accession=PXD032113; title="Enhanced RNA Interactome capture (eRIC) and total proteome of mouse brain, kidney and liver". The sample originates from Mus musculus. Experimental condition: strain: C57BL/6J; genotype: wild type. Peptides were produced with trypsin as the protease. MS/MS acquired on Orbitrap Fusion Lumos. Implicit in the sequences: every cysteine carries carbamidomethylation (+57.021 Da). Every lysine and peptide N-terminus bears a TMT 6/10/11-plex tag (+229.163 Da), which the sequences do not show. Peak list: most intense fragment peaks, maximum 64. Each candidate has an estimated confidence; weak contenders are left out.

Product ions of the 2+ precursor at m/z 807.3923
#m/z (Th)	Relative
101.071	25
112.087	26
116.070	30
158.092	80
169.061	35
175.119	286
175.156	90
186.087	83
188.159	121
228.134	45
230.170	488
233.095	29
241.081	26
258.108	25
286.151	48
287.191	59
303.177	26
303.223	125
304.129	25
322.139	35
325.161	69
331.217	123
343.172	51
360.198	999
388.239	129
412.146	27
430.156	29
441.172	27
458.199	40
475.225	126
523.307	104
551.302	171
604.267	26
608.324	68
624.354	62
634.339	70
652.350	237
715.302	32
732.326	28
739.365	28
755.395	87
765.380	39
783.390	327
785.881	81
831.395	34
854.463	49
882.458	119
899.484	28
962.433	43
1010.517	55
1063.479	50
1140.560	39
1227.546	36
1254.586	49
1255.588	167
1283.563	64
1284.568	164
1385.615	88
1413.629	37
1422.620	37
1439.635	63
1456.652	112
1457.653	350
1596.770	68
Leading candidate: TGYTMVQEN(deam)GQR (0.99)
Formula: C64[13C]4H109N18[15N]O24S
Mass error: -1.1 ppm
Share of listed intensity explained: 71%
Cleavages seen: 11 of 11
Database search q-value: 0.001
From protein: RNA-binding protein 47 (Rbm47, Q91WT8)
Position in protein: 42-53
Protein's organism: Mus musculus
Stretches of unproven order: none
Fragment assignments: immonium Q = 101.071, immonium R-NH3 = 112.087, y1-NH3 = 158.092, y1 = 175.119, internal-GQ = 186.087, internal-VQ = 228.134, whole tag = 230.170, internal-TM = 233.095, internal-QE = 258.108, y2-NH3 = 286.151, y2 = 303.177, a1 = 303.223, internal-GYT-H2O = 304.129, internal-GYT = 322.139, b1 = 331.217, y3-NH3 = 343.172, y3 = 360.198, b2 = 388.239, internal-QEN(deam)G = 430.156, y4-NH3 = 458.199, y4 = 475.225, a3 = 523.307, b3 = 551.302, y5 = 604.267, a4 = 624.354, b4-H2O = 634.339, b4 = 652.350, y6-NH3 = 715.302, y6 = 732.326, a5 = 755.395, b5-H2O = 765.380, b5 = 783.390, y7 = 831.395, a6 = 854.463, b6 = 882.458, y8 = 962.433, b7 = 1010.517, y9 = 1063.479, b9 = 1254.586, y11 = 1283.563